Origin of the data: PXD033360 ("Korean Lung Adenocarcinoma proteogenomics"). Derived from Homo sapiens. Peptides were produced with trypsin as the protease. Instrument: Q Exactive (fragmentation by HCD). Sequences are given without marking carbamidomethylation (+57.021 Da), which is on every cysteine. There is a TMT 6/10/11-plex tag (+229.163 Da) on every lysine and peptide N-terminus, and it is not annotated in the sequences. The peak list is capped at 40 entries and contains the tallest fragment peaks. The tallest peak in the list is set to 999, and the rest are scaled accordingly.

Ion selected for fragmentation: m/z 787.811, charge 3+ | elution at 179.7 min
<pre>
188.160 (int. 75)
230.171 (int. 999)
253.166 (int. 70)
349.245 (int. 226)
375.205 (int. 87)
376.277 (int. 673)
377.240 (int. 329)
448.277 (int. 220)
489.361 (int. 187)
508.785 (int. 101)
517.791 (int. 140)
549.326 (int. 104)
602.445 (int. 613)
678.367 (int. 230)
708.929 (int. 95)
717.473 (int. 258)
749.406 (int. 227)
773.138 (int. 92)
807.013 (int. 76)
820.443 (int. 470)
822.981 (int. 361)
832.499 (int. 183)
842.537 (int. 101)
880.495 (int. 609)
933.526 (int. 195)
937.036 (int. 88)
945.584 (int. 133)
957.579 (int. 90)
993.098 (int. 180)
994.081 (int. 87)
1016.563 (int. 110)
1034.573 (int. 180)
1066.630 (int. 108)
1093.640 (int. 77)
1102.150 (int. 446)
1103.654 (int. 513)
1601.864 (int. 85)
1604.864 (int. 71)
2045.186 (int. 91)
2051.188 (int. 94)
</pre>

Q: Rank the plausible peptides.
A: FATEAAITILRIDDLIK
Probability correct: 0.99
Alternatives: none found

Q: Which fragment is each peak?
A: {"376.277": "y1", "489.361": "y2", "602.445": "y3", "717.473": "y4", "832.499": "y5", "945.584": "y6", "807.013": "y12²⁺", "842.537": "y13²⁺", "957.579": "y15²⁺", "993.098": "y16²⁺", "377.240": "b1", "448.277": "b2", "549.326": "b3", "678.367": "b4", "749.406": "b5", "820.443": "b6", "933.526": "b7", "1034.573": "b8", "708.929": "b11²⁺", "822.981": "b13²⁺", "880.495": "b14²⁺", "937.036": "b15²⁺", "1016.563": "b8-H2O", "349.245": "a1", "230.171": "intact tag"}